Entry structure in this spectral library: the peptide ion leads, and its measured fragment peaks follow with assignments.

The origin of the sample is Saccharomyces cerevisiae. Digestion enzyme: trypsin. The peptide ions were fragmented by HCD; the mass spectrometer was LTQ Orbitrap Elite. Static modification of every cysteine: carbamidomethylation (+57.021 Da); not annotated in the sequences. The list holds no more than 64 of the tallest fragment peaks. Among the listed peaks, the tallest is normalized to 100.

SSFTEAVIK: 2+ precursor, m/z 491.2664
BEGIN PEAKS
m/z:961.891, intensity:2
m/z:904.487, intensity:3
m/z:894.494, intensity:16, ion:y8
m/z:876.484, intensity:4, ion:y8-H2O
m/z:873.680, intensity:2
m/z:869.382, intensity:2
m/z:817.995, intensity:2
m/z:813.173, intensity:2
m/z:807.462, intensity:100, ion:y7
m/z:789.448, intensity:7, ion:y7-H2O
m/z:670.386, intensity:3
m/z:661.370, intensity:3
m/z:660.499, intensity:2
m/z:660.394, intensity:92, ion:y6
m/z:658.402, intensity:2
m/z:642.387, intensity:3, ion:y6-H2O
m/z:628.431, intensity:2
m/z:623.269, intensity:3, ion:b6
m/z:617.302, intensity:2
m/z:559.345, intensity:28, ion:y5
m/z:552.320, intensity:1
m/z:548.265, intensity:6
m/z:530.261, intensity:2
m/z:482.261, intensity:22, ion:precursor-H2O++
m/z:473.257, intensity:6
m/z:466.568, intensity:2
m/z:449.204, intensity:4, ion:int FTEA
m/z:447.752, intensity:3, ion:y8++
m/z:438.747, intensity:10, ion:y8-H2O++
m/z:430.303, intensity:10, ion:y4
m/z:429.740, intensity:2
m/z:427.776, intensity:3
m/z:423.190, intensity:4, ion:b4
m/z:420.997, intensity:4
m/z:404.233, intensity:25, ion:y7++
m/z:401.203, intensity:4, ion:int TEAV
m/z:395.228, intensity:8, ion:y7-H2O++
m/z:371.986, intensity:2
m/z:369.731, intensity:2
m/z:359.267, intensity:4, ion:y3
m/z:322.140, intensity:2, ion:b3
m/z:312.980, intensity:2
m/z:312.227, intensity:2
m/z:310.515, intensity:2
m/z:304.129, intensity:13, ion:b3-H2O
m/z:302.136, intensity:3, ion:int TEA
m/z:276.136, intensity:3
m/z:260.198, intensity:10, ion:y2
m/z:249.526, intensity:2
m/z:249.125, intensity:5, ion:int FT
m/z:235.107, intensity:6, ion:int SF
m/z:231.041, intensity:1
m/z:221.129, intensity:6, ion:int FT-CO
m/z:217.575, intensity:1
m/z:207.113, intensity:8, ion:int SF-CO
m/z:178.212, intensity:1
m/z:175.071, intensity:31, ion:b2
m/z:158.327, intensity:1
m/z:157.974, intensity:2
m/z:150.590, intensity:2
m/z:147.113, intensity:6, ion:y1
m/z:147.077, intensity:26, ion:a2
m/z:129.066, intensity:7
m/z:120.081, intensity:33, ion:Imm-F
END PEAKS
Confidence: 99%

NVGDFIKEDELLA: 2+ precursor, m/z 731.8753
BEGIN PEAKS
m/z:1389.985, intensity:2
m/z:1260.610, intensity:100, ion:b11
m/z:1249.636, intensity:42, ion:y11
m/z:1242.606, intensity:5, ion:b11-H2O
m/z:1232.625, intensity:7, ion:y11-NH3
m/z:1192.626, intensity:7, ion:y10
m/z:1160.579, intensity:14
m/z:1152.966, intensity:2
m/z:1147.529, intensity:69, ion:b10
m/z:1146.584, intensity:5
m/z:1130.524, intensity:4
m/z:1086.095, intensity:3
m/z:1077.577, intensity:8, ion:y9
m/z:1047.499, intensity:27
m/z:1043.475, intensity:4
m/z:1019.535, intensity:2
m/z:1018.492, intensity:3, ion:b9
m/z:934.425, intensity:7
m/z:930.536, intensity:3
m/z:875.455, intensity:4
m/z:841.880, intensity:2
m/z:841.474, intensity:2
m/z:817.425, intensity:8, ion:y7
m/z:748.415, intensity:2
m/z:728.381, intensity:9
m/z:646.318, intensity:11, ion:b6
m/z:630.812, intensity:12, ion:b11++
m/z:629.295, intensity:2, ion:b6-NH3
m/z:621.803, intensity:3, ion:b11-H2O++
m/z:618.329, intensity:4, ion:a6
m/z:616.814, intensity:8, ion:y11-NH3++
m/z:615.300, intensity:15
m/z:600.305, intensity:2
m/z:587.027, intensity:2
m/z:574.266, intensity:15, ion:b10++
m/z:570.135, intensity:2
m/z:565.274, intensity:4
m/z:560.273, intensity:2
m/z:558.201, intensity:2
m/z:533.239, intensity:6, ion:b5
m/z:532.576, intensity:3
m/z:507.155, intensity:2
m/z:502.218, intensity:2, ion:int KEDE
m/z:499.291, intensity:2
m/z:433.212, intensity:3
m/z:431.941, intensity:2
m/z:400.409, intensity:2
m/z:386.167, intensity:5, ion:b4
m/z:349.590, intensity:2
m/z:305.941, intensity:2
m/z:246.122, intensity:2
m/z:227.176, intensity:5, ion:int LL
m/z:214.119, intensity:31, ion:b2
m/z:203.139, intensity:31, ion:y2
m/z:186.124, intensity:55, ion:a2
m/z:185.709, intensity:2
m/z:159.374, intensity:2
m/z:144.105, intensity:2
m/z:141.526, intensity:2
m/z:137.566, intensity:2
m/z:135.974, intensity:2
m/z:129.103, intensity:2
END PEAKS
Confidence: 99%

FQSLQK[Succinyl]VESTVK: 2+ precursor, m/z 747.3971
BEGIN PEAKS
m/z:1395.250, intensity:3
m/z:1329.728, intensity:6
m/z:1273.947, intensity:3
m/z:1251.645, intensity:7
m/z:1250.604, intensity:9
m/z:1218.659, intensity:100, ion:y10
m/z:1201.662, intensity:4, ion:y10-NH3
m/z:1200.643, intensity:3, ion:y10-H2O
m/z:1131.636, intensity:17, ion:y9
m/z:1080.499, intensity:15
m/z:1079.520, intensity:6
m/z:1018.550, intensity:28, ion:y8
m/z:1013.492, intensity:29
m/z:1012.989, intensity:9
m/z:1005.003, intensity:4
m/z:1001.530, intensity:4, ion:y8-NH3
m/z:985.616, intensity:2
m/z:982.447, intensity:6
m/z:981.422, intensity:13
m/z:980.432, intensity:6
m/z:969.998, intensity:4
m/z:905.465, intensity:8
m/z:894.405, intensity:4
m/z:890.486, intensity:21, ion:y7
m/z:784.075, intensity:3
m/z:740.718, intensity:4
m/z:738.393, intensity:14, ion:precursor-H2O++
m/z:737.871, intensity:5
m/z:729.879, intensity:14
m/z:708.331, intensity:5
m/z:707.317, intensity:4
m/z:697.399, intensity:6
m/z:673.872, intensity:4, ion:y11++
m/z:664.864, intensity:8, ion:y11-H2O++
m/z:662.378, intensity:16, ion:y6
m/z:651.283, intensity:2
m/z:614.771, intensity:2
m/z:609.842, intensity:4, ion:y10++
m/z:604.318, intensity:3, ion:b5
m/z:563.308, intensity:12, ion:y5
m/z:557.307, intensity:3, ion:y9-H2O++
m/z:509.780, intensity:3, ion:y8++
m/z:471.919, intensity:2
m/z:458.245, intensity:5, ion:b4-H2O
m/z:434.260, intensity:10, ion:y4
m/z:412.260, intensity:5
m/z:384.264, intensity:6
m/z:363.166, intensity:10, ion:b3
m/z:345.159, intensity:6, ion:b3-H2O
m/z:338.951, intensity:2
m/z:299.172, intensity:9
m/z:276.134, intensity:57, ion:b2
m/z:259.108, intensity:11, ion:b2-NH3
m/z:253.279, intensity:3
m/z:248.141, intensity:3, ion:a2
m/z:246.182, intensity:3, ion:y2
m/z:242.149, intensity:9, ion:int LQ
m/z:213.160, intensity:10
m/z:204.218, intensity:2
m/z:185.165, intensity:14
m/z:165.103, intensity:16
m/z:147.113, intensity:3, ion:y1
m/z:130.087, intensity:2, ion:y1-NH3
m/z:120.081, intensity:14, ion:Imm-F
END PEAKS
Confidence: 90%

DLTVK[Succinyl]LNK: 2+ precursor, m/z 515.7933
BEGIN PEAKS
m/z:863.911, intensity:5
m/z:813.526, intensity:5
m/z:802.468, intensity:97, ion:y6
m/z:758.357, intensity:4
m/z:704.363, intensity:4
m/z:702.444, intensity:8
m/z:701.418, intensity:25, ion:y5
m/z:657.352, intensity:4, ion:b5
m/z:602.350, intensity:30, ion:y4
m/z:506.789, intensity:22, ion:precursor-H2O++
m/z:497.790, intensity:4
m/z:474.634, intensity:4
m/z:430.243, intensity:4
m/z:411.231, intensity:7, ion:b4-H2O
m/z:401.740, intensity:12, ion:y6++
m/z:374.242, intensity:14, ion:y3
m/z:330.167, intensity:8, ion:b3
m/z:328.194, intensity:4
m/z:312.157, intensity:12, ion:b3-H2O
m/z:278.260, intensity:4
m/z:261.157, intensity:7, ion:y2
m/z:230.562, intensity:4
m/z:229.119, intensity:32, ion:b2
m/z:216.100, intensity:7
m/z:202.451, intensity:3
m/z:201.493, intensity:4
m/z:201.123, intensity:100, ion:a2
m/z:192.706, intensity:4
m/z:192.103, intensity:4
m/z:188.047, intensity:4
m/z:185.866, intensity:4
m/z:184.097, intensity:4
m/z:178.489, intensity:4
m/z:173.129, intensity:5
m/z:158.238, intensity:5
m/z:158.228, intensity:4
m/z:147.805, intensity:4
m/z:140.164, intensity:4
m/z:139.586, intensity:3
m/z:137.387, intensity:4
m/z:129.103, intensity:8, ion:y1-H2O
m/z:128.602, intensity:4
m/z:128.556, intensity:4
m/z:122.477, intensity:3
m/z:122.423, intensity:3
m/z:122.395, intensity:3
END PEAKS
Confidence: 90%